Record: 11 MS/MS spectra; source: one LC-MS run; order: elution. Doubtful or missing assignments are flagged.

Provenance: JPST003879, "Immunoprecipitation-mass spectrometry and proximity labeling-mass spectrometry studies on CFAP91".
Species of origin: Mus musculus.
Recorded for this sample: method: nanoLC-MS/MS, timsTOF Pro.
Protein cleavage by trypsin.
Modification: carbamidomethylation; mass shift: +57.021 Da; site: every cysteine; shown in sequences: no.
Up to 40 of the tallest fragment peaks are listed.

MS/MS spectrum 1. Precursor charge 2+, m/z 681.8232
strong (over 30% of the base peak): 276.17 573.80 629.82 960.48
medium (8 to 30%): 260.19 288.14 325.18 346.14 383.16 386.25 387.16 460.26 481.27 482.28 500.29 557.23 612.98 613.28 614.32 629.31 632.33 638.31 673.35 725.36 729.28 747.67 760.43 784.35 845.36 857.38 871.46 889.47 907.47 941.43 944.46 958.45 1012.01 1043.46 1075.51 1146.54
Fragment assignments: 632.33: y5, 760.43: y6 +K, 889.47: y7 +E, 960.48: y8 +A, 1075.51: y9 +D, 1146.54: y10 +A, 638.31: y11++ +E, 845.36: b8, 958.45: b9 +L, 614.32: y5-H2O, 871.46: y7-H2O, 629.31: y11-H2O++, 941.43: b9-NH3
Suggested sequence: SEADAEKNLEEK, 0.99
Chemical formula: C55H91N15O25; Share of listed intensity explained: 34%; Bond coverage: 9 of 11; Taxon: Mus musculus

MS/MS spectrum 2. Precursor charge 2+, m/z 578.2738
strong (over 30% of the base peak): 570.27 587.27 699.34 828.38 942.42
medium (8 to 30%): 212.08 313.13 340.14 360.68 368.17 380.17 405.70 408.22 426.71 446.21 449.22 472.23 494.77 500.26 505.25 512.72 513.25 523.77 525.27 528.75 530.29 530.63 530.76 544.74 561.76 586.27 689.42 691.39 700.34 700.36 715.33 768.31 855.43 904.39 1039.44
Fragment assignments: 699.34: y5, 828.38: y6 +E, 586.27: b5, 715.33: b6 +E
Suggested sequence: IVDEEEFFK, 0.85 / other, 0.15
Chemical formula: C54H78N10O18; Share of listed intensity explained: 25%; Bond coverage: 4 of 8; Taxon: Mus musculus

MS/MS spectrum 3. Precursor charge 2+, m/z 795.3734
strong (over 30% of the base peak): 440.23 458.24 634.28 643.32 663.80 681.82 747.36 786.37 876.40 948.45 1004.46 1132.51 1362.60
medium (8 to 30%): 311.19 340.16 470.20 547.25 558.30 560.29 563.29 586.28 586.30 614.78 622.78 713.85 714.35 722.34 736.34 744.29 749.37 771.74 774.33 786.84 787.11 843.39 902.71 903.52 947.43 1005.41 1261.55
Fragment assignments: 876.40: y6, 947.43: y7 +A, 1004.46: y8 +G, 586.28: b6, 643.32: b7 +G, 714.35: b8 +A, 786.37: precursor-H2O++
Suggested sequence: VVGNDTGAYKCSYR, 0.60 / other, 0.40

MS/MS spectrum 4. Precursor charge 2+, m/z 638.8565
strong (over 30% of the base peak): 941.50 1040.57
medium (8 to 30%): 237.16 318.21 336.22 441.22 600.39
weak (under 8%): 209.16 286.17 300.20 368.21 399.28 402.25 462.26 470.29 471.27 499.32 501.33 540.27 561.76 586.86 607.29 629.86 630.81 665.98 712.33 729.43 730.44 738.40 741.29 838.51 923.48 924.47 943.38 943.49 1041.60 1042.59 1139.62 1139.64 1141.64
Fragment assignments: 402.25: y3 +RAR, 501.33: y4 +V, 600.39: y5 +V, 629.86: precursor-H2O++
Suggested sequence: NFCRVVVRAR, 0.90
Chemical formula: C54H93N21O13S; Share of listed intensity explained: 5%; Bond coverage: 3 of 9; Taxon: Mus musculus

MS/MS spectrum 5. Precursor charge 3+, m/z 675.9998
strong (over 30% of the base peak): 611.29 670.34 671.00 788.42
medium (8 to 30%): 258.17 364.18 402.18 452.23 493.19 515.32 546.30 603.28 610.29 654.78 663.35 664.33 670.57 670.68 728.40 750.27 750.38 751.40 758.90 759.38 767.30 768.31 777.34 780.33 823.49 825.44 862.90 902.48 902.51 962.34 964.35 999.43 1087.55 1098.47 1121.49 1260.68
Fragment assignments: 788.42: y6, 758.90: y12++, 767.30: b6, 750.38: y12-NH3++, 750.27: b6-NH3
Suggested sequence: QDHEQETEKLELEIER, 0.60 / other, 0.40

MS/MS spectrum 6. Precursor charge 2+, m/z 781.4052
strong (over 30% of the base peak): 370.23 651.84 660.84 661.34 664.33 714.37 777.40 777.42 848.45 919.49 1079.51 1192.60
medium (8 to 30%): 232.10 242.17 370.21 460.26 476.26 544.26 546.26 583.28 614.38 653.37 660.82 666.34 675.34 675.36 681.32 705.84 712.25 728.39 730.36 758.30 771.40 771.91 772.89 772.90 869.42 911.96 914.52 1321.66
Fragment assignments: 664.33: y6, 777.40: y7 +L, 848.45: y8 +A, 919.49: y9 +A, 1079.51: y10 +C, 1192.60: y11 +L, 660.84: y12++ +Q, 370.21: b3 +LQQ, 714.37: b6 +LCA, 546.26: y5-NH3, 651.84: y12-H2O++, 772.89: precursor-NH3++
Suggested sequence: LQQLCAALTSTEAR, 0.99
Chemical formula: C64H112N20O23S; Share of listed intensity explained: 49%; Bond coverage: 7 of 13; Taxon: Mus musculus

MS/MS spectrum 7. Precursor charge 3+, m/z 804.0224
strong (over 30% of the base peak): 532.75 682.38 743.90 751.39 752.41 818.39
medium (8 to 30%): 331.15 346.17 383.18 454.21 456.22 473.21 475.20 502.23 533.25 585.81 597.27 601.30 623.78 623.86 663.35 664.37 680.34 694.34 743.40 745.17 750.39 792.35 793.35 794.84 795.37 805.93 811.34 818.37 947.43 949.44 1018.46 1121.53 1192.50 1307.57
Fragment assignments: 818.39: y8, 947.43: y9 +E, 1018.46: y10 +A, 792.35: b7, 1192.50: b11
Suggested sequence: HPEVEAEAEAEAEAEAEAEAEAK, 0.60 / other, 0.40

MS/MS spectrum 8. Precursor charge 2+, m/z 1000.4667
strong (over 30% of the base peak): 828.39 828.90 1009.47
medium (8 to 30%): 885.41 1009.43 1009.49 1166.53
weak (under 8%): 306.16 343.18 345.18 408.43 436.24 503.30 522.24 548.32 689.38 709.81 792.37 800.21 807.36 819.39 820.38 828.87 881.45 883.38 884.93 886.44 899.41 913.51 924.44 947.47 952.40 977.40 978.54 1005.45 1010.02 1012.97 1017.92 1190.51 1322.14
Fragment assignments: 503.30: y4, 792.37: y7 +SSD, 952.40: y8 +C, 1166.53: y10 +LT, 828.39: y15++, 884.93: y16++ +L, 947.47: b9, 819.39: y15-H2O++, 522.24: FLTC internal
Suggested sequence: ACLPSGTFLTCSSDNTIR, 0.90
Chemical formula: C82H134N24O30S2; Share of listed intensity explained: 24%; Bond coverage: 7 of 17; Taxon: Mus musculus

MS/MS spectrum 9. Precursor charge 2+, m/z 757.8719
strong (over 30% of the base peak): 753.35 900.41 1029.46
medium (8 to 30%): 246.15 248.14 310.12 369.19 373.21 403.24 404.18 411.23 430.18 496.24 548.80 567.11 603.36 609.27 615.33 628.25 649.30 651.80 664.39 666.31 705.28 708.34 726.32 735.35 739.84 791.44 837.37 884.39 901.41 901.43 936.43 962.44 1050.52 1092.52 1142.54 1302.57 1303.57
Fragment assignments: 666.31: y5, 753.35: y6 +S, 900.41: y7 +F, 1029.46: y8 +E, 1142.54: y9 +L, 1302.57: y10 +C, 651.80: y10++, 708.34: y11++ +I, 615.33: b5, 936.43: b8 +FSS, 649.30: y5-NH3, 735.35: y6-H2O, 1303.57: y10 isotope
Suggested sequence: VICLEFSSQEFR, 0.99
Chemical formula: C67H103N17O21S; Share of listed intensity explained: 50%; Bond coverage: 8 of 11; Taxon: Mus musculus

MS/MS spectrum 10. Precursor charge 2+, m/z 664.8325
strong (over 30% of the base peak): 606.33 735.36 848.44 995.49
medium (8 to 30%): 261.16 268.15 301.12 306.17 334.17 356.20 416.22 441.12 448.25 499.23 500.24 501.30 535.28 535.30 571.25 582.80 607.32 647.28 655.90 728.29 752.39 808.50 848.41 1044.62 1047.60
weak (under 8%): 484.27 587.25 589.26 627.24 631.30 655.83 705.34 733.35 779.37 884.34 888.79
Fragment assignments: 535.28: y5, 735.36: y7 +EA, 848.44: y8 +L, 995.49: y9 +F, 705.34: b5-H2O, 655.83: precursor-H2O++, 261.16: FL internal
Suggested sequence: FWFLEASTEAK, 0.90
Chemical formula: C64H89N13O18; Share of listed intensity explained: 43%; Bond coverage: 4 of 10; Taxon: Mus musculus

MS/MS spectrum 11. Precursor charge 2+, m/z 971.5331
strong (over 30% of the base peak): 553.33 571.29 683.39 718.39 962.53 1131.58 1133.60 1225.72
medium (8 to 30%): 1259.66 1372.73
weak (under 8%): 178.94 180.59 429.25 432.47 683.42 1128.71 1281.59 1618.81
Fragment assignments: 683.42: y5, 1225.72: y10, 1259.66: b10, 1372.73: b11 +L, 962.53: precursor-H2O++
Suggested sequence: RWTICTISQLLIFYK, 0.60 / other, 0.40